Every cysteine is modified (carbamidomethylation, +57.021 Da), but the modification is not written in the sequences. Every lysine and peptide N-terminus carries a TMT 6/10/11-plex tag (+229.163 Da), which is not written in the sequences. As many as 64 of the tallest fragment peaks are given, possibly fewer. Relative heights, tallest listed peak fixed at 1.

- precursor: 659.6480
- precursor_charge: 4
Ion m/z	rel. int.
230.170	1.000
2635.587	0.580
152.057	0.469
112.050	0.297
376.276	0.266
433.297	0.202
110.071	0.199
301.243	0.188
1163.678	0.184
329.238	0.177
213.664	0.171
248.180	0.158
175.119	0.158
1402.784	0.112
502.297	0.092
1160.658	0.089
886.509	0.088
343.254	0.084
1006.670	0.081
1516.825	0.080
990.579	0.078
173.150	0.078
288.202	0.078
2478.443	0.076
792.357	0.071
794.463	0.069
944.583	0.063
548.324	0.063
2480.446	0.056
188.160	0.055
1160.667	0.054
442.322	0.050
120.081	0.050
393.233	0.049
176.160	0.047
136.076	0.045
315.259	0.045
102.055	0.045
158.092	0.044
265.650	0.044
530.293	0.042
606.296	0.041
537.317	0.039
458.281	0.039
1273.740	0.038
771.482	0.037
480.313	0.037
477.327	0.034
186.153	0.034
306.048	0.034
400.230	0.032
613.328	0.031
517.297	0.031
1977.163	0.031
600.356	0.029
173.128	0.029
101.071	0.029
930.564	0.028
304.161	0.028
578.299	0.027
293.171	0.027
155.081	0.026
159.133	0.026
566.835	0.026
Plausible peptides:
- VKEEESLENISSVKK 0.99
Modifications: only the fixed ones; Chemical formula: C105[13C]16H207N23[15N]4O36; Monoisotopic mass: 2634.5615 Da; Share of listed intensity explained: 42%; Bond coverage: 9 of 14; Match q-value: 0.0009; Protein's organism: Homo sapiens
Annotation: [(102.055, "immonium E"), (230.170, "intact tag"), (301.243, "a1"), (329.238, "b1"), (376.276, "y1"), (537.317, "b5^2"), (944.583, "b4"), (1006.670, "y5"), (1160.658, "b6"), (1273.740, "b7"), (1402.784, "b8"), (1516.825, "b9"), (2635.587, "precursor")]

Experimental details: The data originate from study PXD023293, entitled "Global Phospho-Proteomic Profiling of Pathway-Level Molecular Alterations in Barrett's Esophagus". Organism(s): Homo sapiens. Sample conditions: material: esophageal biopsy; multiplexed: Barrett's esophagus, paired adjacent normal and non-Barrett's control biopsies. Protein digestion was performed with trypsin. The instrument in this experiment was Q Exactive HF-X. The peak lists were processed by MaxQuant, which moves fragments of known charge to their 1+ m/z.